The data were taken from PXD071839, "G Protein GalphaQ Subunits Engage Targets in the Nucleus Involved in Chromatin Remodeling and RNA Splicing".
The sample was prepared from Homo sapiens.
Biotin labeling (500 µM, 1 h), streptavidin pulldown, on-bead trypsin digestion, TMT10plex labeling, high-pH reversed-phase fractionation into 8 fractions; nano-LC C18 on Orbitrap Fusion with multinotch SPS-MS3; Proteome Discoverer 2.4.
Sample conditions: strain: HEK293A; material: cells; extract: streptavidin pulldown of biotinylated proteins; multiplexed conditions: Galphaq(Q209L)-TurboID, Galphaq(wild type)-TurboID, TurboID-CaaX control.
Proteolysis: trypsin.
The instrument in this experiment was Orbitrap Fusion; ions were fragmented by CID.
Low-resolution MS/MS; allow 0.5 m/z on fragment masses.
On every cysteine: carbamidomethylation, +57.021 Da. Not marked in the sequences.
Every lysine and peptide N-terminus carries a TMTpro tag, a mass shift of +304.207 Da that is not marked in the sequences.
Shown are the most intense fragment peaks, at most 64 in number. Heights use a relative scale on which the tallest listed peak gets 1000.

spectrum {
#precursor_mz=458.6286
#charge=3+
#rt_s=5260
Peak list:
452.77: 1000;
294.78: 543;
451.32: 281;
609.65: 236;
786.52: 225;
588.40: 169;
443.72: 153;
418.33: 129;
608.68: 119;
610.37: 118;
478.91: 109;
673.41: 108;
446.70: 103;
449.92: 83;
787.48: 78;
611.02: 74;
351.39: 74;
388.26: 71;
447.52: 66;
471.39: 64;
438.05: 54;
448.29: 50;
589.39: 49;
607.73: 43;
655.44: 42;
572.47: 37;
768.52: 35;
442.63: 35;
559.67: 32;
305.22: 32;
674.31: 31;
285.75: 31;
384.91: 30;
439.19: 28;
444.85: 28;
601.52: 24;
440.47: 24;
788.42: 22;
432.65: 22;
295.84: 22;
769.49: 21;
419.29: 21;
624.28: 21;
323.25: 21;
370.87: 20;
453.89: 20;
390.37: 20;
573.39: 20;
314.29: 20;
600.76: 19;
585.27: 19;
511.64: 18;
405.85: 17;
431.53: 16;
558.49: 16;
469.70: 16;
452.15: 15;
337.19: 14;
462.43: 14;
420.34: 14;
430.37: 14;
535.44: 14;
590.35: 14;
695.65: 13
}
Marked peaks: 451.32 [y1], 588.40 [y2], 294.78 [y2++], 478.91 [y6++], 418.33 [b1], 572.47 [b3], 673.41 [b4], 786.52 [b5], 655.44 [b4-H2O], 768.52 [b5-H2O], 452.77 [prec-H2O+++], 419.29 [b1 isotope], 452.15 [y1 isotope], 589.39 [y2 isotope], 674.31 [b4 isotope], 769.49 [b5-H2O isotope], 787.48 [b5 isotope]
Top hit: IPGTLHK
Probability: 99%
Modified residues: only the fixed ones
Molecular formula: C51[13C]14H110N12[15N]4O15
Mass error: -3.5 ppm
Cleavages seen: 5 of 6
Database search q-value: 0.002
Species: Homo sapiens
Precursor neutral mass: 1372.864 Da